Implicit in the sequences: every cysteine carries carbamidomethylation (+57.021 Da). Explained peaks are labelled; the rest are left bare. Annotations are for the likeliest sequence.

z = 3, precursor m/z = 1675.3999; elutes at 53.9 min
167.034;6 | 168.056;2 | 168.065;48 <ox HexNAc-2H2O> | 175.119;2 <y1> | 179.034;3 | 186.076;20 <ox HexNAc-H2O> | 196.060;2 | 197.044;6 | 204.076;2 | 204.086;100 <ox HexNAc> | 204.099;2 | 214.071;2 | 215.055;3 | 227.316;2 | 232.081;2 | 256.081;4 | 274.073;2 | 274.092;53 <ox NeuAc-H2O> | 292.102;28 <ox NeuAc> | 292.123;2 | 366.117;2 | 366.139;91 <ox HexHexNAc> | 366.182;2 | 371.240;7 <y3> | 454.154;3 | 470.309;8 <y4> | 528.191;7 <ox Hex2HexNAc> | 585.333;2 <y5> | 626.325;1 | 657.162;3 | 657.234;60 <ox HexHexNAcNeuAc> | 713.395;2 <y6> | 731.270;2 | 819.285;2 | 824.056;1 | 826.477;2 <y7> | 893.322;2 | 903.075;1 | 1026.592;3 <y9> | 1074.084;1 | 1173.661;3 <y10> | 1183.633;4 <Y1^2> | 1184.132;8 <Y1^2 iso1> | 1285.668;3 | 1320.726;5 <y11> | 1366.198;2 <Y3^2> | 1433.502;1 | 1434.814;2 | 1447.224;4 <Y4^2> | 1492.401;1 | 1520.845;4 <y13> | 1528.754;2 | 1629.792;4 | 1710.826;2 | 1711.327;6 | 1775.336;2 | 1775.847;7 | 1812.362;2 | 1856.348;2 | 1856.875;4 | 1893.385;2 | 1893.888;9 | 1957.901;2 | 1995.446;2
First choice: VSN(HexNAc5Hex6NeuAc3)QTLSLFFTVLQDVPVR
ID confidence: 0.90
Modified residues: an N-glycan of composition HexNAc5Hex6NeuAc3 on N3
Chemical formula: C208H335N33O108
Calculated mass: 5023.1736 Da
Intensity explained: 80%
Precursor neutral mass: 5023.178 Da
Order taken from the database: V1-L6, S7-L8, T11-V12, P17-V18

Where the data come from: Conditions of this sample: material: plasma. Enzyme used for proteolysis: trypsin. Fragment ions were generated by HCD.